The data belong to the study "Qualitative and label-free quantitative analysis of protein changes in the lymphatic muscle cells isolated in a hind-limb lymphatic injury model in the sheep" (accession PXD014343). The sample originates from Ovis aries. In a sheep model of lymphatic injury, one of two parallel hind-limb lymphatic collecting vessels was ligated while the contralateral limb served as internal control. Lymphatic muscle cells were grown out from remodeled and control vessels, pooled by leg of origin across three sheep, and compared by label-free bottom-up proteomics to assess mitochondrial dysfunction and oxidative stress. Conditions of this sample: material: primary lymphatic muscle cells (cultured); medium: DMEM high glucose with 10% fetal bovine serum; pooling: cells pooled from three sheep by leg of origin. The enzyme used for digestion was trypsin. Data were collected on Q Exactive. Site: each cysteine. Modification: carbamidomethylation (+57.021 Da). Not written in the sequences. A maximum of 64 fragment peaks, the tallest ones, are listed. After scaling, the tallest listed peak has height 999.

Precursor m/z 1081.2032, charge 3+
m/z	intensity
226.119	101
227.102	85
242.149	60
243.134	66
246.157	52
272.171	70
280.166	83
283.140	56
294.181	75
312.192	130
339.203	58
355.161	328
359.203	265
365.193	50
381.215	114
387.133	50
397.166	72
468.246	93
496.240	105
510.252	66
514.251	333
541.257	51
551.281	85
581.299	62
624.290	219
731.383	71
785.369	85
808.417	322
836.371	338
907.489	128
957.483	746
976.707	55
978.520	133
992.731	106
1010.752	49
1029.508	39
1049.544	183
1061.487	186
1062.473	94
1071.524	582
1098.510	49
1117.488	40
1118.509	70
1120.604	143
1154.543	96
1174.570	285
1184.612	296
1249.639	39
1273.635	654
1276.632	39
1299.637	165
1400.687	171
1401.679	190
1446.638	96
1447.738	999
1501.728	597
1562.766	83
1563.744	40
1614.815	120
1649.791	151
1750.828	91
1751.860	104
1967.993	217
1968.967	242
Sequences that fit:
1) MQHLNPDPQLVPEQITTDINPECLVSPR | 99%
Precursor error: -0.9 ppm
Intensity explained: 58%
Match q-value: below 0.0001
Species: Ovis aries
Measured neutral mass: 3240.588 Da
Order taken from the database: M1-H3, P6-D7, P8-Q9, P12-Q14, P21-E22, C23-V25, P27-R28
Fragment annotation: 226.12: int. PQ, 227.10: int. PE, 242.15: int. QL, 272.17: y2, 339.20: int. PQL, 355.16: int. PEQ, 359.20: y3, 365.19: int. HLN, 387.13: int. PEC, 397.17: b3, 468.25: int. PEQI, 510.25: b4, 551.28: int. PDPQL, 624.29: b5, 731.38: y6, 836.37: b7, 957.48: y8, 1029.51: b18++, 1061.49: b9, 1071.52: y9, 1174.57: b10, 1184.61: y10, 1273.64: b11, 1299.64: y11, 1400.69: y12, 1401.68: y12 iso1, 1501.73: y13, 1614.82: y14, 1968.97: y17